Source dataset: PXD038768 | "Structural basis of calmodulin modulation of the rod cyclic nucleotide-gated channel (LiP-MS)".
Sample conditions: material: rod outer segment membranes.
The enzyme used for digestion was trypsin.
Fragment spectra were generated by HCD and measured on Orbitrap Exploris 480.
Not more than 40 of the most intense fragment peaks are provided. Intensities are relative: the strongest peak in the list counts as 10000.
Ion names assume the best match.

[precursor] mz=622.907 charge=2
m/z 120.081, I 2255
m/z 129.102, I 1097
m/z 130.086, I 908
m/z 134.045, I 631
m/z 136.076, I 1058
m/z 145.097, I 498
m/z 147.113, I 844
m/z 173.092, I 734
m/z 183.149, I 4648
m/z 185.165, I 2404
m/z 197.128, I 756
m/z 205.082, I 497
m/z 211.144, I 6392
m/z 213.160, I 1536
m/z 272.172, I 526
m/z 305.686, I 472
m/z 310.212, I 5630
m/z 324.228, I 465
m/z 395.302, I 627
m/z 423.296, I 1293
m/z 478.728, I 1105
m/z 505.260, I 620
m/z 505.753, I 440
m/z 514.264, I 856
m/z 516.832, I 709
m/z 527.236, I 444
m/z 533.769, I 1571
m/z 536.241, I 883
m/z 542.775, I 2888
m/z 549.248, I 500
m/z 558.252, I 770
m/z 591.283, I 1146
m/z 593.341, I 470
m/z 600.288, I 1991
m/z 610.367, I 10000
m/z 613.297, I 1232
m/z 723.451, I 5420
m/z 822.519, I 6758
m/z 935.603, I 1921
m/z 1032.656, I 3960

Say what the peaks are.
[(610.37, "y5+"), (822.52, "y7+"), (211.14, "internal-LP"), (310.21, "b3+"), (723.45, "y6+"), (183.15, "internal-LP-CO"), (1032.66, "y9+"), (185.17, "a2+"), (935.60, "y8+"), (213.16, "b2+"), (423.30, "b4+"), (516.83, "y9++"), (395.30, "a4+"), (272.17, "y2+"), (305.69, "y5++"), (593.34, "y5-NH3+"), (324.23, "internal-LPL")]

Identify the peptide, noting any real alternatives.
VLPLVLPLQPR
Estimated probability: 99%

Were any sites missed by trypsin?
None.

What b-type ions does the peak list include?
b2, b3 and b4.